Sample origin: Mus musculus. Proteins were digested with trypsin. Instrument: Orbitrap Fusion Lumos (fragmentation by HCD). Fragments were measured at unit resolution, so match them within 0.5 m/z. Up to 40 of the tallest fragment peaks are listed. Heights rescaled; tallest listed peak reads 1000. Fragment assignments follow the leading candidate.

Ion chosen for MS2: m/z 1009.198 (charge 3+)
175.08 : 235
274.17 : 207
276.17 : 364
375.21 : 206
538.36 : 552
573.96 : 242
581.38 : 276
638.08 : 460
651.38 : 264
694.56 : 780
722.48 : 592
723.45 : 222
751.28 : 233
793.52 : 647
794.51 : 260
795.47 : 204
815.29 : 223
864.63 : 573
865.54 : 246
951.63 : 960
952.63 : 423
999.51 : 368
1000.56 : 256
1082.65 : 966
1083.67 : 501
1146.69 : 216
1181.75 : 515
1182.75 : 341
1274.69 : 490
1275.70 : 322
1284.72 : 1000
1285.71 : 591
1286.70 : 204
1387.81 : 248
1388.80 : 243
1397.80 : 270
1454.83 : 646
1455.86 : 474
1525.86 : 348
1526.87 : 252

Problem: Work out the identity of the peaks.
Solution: 175.08 [y_1], 274.17 [y_2], 375.21 [y_3], 538.36 [y_4], 573.96 [b_10^2+], 581.38 [b_5], 638.08 [b_11^2+], 651.38 [y_5], 694.56 [b_12^2+ or b_6], 722.48 [y_6], 723.45 [y_6 isotope], 751.28 [b_13^2+], 793.52 [y_7], 794.51 [y_7 isotope], 815.29 [b_15^2+], 864.63 [y_8], 865.54 [y_8 isotope], 951.63 [y_9], 952.63 [y_9 isotope], 999.51 [b_9], 1000.56 [b_9 isotope], 1082.65 [y_10], 1083.67 [y_10 isotope], 1146.69 [b_10], 1181.75 [y_11], 1182.75 [y_11 isotope], 1274.69 [b_11], 1275.70 [b_11 isotope], 1284.72 [y_12], 1285.71 [y_12 isotope], 1387.81 [b_12], 1388.80 [b_12 isotope], 1397.80 [y_13], 1454.83 [y_14], 1455.86 [y_14 isotope], 1525.86 [y_15], 1526.87 [y_15 isotope]

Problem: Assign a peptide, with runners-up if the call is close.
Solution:
1) GGRFYITGFFQILAGLCVMSAAAIYTVR	confident, 99%